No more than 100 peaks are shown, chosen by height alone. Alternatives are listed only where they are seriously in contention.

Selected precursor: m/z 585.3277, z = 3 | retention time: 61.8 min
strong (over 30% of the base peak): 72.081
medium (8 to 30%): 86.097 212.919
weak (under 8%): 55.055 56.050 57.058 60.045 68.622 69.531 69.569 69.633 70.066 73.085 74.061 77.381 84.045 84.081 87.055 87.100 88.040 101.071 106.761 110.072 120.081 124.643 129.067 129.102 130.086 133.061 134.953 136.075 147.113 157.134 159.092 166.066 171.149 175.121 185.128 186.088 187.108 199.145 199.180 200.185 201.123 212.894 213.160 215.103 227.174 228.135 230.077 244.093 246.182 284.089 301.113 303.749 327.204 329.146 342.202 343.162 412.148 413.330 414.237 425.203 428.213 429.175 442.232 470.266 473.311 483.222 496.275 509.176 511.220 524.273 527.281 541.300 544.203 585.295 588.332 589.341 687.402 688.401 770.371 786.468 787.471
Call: LLDQGQDVVVVDNLVK
Match probability: 0.99
PTMs: none | Precursor error: -0.5 ppm | Intensity explained: 78% | Bonds covered: 11 of 15 | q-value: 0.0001 | From protein: UDP-glucose 4-epimerase (FTRO_0070890, A0A3F3H110) | Position in protein: 20-35 | Taxon: Fructobacillus tropaeoli | Measured neutral mass: 1752.961 Da
What each peak is: 72.081 imm. V, 73.085 imm. V isotope, 74.061 y1++, 84.045 imm. Q-NH3, 84.081 imm. K-NH3, 86.097 imm. L/I, 87.055 imm. N, 87.100 imm. L/I isotope, 88.040 imm. D, 101.071 imm. Q, 129.102 y1-H2O, 130.086 y1-NH3, 147.113 y1, 171.149 internal-VV-CO, 186.088 internal-QG, 187.108 internal-DV-CO, 199.145 internal-VV, 199.180 a2, 200.185 a2 isotope, 213.160 internal-LV, 215.103 internal-DV, 227.174 b2, 228.135 internal-NL, 230.077 internal-DN, 244.093 internal-DQ, 246.182 y2, 301.113 internal-DQG, 327.204 internal-NLV, 329.146 internal-VDN, 342.202 b3, 343.162 internal-QDV, 428.213 internal-VVDN, 429.175 internal-DQGQ, 442.232 internal-QDVV, 470.266 b4, 473.311 y4, 527.281 b5, 588.332 y5, 589.341 y5 isotope, 687.402 y6, 688.401 y6 isotope, 770.371 b7, 786.468 y7, 787.471 y7 isotope

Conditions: Sample source (organism): Fructobacillus tropaeoli. The proteins were cleaved with trypsin. How were the spectra acquired? On Q Exactive HF, using HCD.